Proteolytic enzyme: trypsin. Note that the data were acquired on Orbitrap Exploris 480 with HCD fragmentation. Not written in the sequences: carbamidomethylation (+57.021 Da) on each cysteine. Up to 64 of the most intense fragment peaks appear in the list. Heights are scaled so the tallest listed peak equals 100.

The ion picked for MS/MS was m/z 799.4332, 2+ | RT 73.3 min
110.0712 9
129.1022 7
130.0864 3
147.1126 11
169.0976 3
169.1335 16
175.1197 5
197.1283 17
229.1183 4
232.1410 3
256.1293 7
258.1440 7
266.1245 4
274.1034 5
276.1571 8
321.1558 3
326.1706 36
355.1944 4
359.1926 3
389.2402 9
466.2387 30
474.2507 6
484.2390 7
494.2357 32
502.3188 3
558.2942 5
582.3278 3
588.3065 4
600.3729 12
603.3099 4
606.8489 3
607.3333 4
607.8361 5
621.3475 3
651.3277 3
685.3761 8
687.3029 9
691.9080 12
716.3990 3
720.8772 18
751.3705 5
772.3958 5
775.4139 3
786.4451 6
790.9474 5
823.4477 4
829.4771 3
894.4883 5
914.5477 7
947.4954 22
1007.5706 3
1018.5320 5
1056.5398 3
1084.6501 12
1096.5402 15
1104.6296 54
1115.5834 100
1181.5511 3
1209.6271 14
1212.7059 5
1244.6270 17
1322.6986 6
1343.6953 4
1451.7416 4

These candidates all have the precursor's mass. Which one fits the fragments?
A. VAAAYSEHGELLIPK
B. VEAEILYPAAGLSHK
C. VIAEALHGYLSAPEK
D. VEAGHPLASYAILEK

The answer is D.

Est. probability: 0.99
Peak annotations:
immonium H: 110.0712
y1-H2O: 129.1022
y1-NH3: 130.0864
y1: 147.1126
b2: 229.1183
y2-H2O: 258.1440
internal AGH: 266.1245
y2: 276.1571
y3: 389.2402
a5: 466.2387
b5: 494.2357
y4: 502.3188
internal PLASYA: 603.3099
y11^2+: 621.3475
y13^2+: 685.3761
b8: 775.4139
y7: 823.4477
y8: 894.4883
y9: 1007.5706
b11: 1096.5402
y10: 1104.6296
b12: 1209.6271
b13: 1322.6986
b14: 1451.7416
Further peaks fit a co-eluting peptide: TDGLQGLKENVIVGR (2+), giving y1 175.1197, y2 232.1410, b3 274.1034, y7 786.4451, y10 1084.6501, y11 1212.7059